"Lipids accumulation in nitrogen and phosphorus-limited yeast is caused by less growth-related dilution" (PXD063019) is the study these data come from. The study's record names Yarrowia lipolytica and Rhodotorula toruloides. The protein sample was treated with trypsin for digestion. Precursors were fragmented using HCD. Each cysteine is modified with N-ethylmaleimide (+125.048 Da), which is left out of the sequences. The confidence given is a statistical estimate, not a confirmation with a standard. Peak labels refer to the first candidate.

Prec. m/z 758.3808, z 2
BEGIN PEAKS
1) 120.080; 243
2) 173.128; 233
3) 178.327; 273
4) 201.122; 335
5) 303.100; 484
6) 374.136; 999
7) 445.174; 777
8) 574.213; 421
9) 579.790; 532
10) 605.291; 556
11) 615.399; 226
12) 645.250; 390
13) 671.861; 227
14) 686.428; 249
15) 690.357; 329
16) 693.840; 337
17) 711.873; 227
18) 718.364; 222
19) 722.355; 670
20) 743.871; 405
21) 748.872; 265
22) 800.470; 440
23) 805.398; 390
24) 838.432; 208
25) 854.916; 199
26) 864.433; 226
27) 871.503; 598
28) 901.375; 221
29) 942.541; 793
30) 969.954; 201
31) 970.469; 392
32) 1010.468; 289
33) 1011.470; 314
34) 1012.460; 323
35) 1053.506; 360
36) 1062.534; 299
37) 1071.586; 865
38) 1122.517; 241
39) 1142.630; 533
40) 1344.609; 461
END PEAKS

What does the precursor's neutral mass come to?
It comes to 1514.747 Da, via (m/z − 1.00728) × 2.

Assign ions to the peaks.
{"615.399": "y5+", "686.428": "y6+ +A", "800.470": "y7+ +N", "871.503": "y8+ +A", "942.541": "y9+ +A", "1071.586": "y10+ +E", "1142.630": "y11+ +A", "671.861": "y13++ +EA", "303.100": "b2+ +[Acetyl]-ME", "374.136": "b3+ +A", "445.174": "b4+ +A", "574.213": "b5+ +E", "645.250": "b6+ +A", "901.375": "b9+ +ANA"}

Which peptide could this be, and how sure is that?
[Acetyl]-MEAAEAANAAIQRK, confident

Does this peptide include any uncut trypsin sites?
The number of missed sites is 1: after R13.

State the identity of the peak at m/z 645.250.
The ion b6+ gives the peak at m/z 645.250; it corresponds to the first 6 residues (MEAAEA), charge 1+.

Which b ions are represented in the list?
b2, b3, b4, b5, b6 and b9.